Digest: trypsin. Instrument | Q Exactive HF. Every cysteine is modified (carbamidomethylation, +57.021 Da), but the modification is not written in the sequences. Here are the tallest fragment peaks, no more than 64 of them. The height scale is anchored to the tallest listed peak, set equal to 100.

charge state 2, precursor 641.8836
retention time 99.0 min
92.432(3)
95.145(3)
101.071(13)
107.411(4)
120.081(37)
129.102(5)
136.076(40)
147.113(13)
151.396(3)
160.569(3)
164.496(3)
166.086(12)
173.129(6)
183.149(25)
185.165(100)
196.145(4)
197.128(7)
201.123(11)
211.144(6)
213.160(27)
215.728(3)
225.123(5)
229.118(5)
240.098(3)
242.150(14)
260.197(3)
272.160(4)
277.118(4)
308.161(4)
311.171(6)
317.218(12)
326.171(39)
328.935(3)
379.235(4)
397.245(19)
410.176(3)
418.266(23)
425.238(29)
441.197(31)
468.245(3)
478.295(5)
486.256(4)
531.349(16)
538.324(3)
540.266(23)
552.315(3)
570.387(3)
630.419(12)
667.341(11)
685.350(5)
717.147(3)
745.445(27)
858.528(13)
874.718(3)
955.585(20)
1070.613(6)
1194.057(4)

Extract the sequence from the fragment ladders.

For precursor m/z 641.8836 and charge 2+: neutral mass 1281.753 Da.

y series, C-terminal residue first, counted from water plus a proton (19.018):
y1 147.113: +128.095 = K
y2 260.197: +113.084 = L/I
y3 317.218: +57.021 = G
y4 418.266: +101.048 = T
y5 531.349: +113.083 = L/I
y6 630.419: +99.070 = V
y7 745.445: +115.026 = D
y8 858.528: +113.083 = L/I
y9 955.585: +97.057 = P
y10 1070.613: +115.028 = D
Gap between the last y ion and the whole peptide (MH+): 212.15 = possibly L/I + V (order not shown)

b ladder (N-terminus first), start = proton (1.007):
b2 213.160: +212.153 = possibly L/I + V (order not shown)
b4 425.238: +212.078 = possibly D + P (order not shown)
b5 538.324: +113.086 = L/I

These steps get as far as {212.153}DPLDVLTGLK, leaving the gaps open. Any L could be I.

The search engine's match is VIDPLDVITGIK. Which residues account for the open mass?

212.153 Da is VI, whose residues add up to 212.152.
Peptide mass: 1281.754 Da (calculated).

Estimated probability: 0.99
Explained peaks: 129.102: y1-H2O | 147.113: y1 | 183.149: internal PL-CO | 185.165: a2 | 201.123: internal ID-CO | 211.144: internal PL | 213.160: b2 | 229.118: internal ID | 260.197: y2 | 272.160: internal ITG | 317.218: y3 | 326.171: internal IDP | 397.245: a4 | 418.266: y4 | 425.238: b4 | 441.197: internal DPLD | 478.295: y9 2+ | 531.349: y5 | 538.324: b5 | 630.419: y6 | 745.445: y7 | 858.528: y8 | 955.585: y9 | 1070.613: y10